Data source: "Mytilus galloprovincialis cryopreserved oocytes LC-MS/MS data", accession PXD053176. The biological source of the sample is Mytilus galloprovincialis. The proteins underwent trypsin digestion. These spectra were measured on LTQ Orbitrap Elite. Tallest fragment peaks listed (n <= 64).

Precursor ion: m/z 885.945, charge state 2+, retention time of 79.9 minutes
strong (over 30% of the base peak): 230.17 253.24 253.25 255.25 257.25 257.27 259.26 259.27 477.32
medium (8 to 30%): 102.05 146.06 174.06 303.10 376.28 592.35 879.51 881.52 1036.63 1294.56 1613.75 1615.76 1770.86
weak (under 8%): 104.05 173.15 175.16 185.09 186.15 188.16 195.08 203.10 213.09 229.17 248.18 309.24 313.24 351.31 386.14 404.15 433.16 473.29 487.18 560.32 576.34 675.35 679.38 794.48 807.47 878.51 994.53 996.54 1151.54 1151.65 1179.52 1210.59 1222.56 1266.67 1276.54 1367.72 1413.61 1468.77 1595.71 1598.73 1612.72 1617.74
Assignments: 376.28 [y1], 477.32 [y2], 592.35 [y3], 1036.63 [y5], 1151.65 [y6], 576.34 [y6^2], 1266.67 [y7], 1367.72 [y8], 1468.77 [y9], 174.06 [b1], 303.10 [b2], 404.15 [b3], 1179.52 [b8], 1294.56 [b9], 386.14 [b3-H2O], 487.18 [b4-H2O], 1276.54 [b9-H2O], 146.06 [a1], 1151.54 [a8], 102.05 [imm E], 104.05 [imm M], 230.17 [intact tag]
Putative peptide: (ac)-METTDDSK(tmt)DTK(tmt) (prob. 90%)
Elemental formula: C67[13C]8H125N15[15N]2O29S
Calculated monoisotopic mass: 1769.8759 Da
Share of listed intensity explained: 22%
Backbone bonds with an ion: 9 of 10
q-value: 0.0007
Protein: Uncharacterized protein (MGAL_10B023544, A0A8B6DPT2)
Protein positions: 1-11
Neutral mass: 1769.875 Da
Order not fixed by the main ion series: S7-K8